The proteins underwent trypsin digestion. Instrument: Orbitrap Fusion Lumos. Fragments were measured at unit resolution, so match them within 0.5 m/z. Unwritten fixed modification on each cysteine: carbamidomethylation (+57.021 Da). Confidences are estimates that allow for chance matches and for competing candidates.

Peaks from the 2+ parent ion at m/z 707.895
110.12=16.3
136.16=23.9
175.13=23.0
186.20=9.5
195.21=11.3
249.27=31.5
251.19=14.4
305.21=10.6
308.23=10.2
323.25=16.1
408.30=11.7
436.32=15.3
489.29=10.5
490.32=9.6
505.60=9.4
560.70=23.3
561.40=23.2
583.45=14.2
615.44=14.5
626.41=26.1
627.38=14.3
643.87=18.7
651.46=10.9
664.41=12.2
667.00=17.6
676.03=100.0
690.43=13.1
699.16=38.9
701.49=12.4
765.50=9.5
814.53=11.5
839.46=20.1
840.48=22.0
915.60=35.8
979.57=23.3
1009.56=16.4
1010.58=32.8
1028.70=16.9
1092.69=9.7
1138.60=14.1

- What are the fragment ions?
  175.13 [y1], 765.50 [y6], 979.57 [y8], 1092.69 [y9], 615.44 [y10^2], 643.87 [y11^2], 186.20 [b2], 323.25 [b3], 436.32 [b4], 305.21 [b3-H2O], 1009.56 [b9-NH3], 408.30 [a4], 699.16 [p-H2O^2], 110.12 [H immonium]

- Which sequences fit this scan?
  KGHLTLQM(+15.99)TTLR
Probability correct: 99%

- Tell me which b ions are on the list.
  b2, b3 and b4.

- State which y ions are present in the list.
  y1, y6, y8, y9, y10 and y11.

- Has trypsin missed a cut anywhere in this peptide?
  Missed cleavages: 1; C-terminal to K1.

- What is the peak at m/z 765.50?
  For m/z 765.50, the assignment is y6: the last 6 residues (QMTTLR), charge 1+.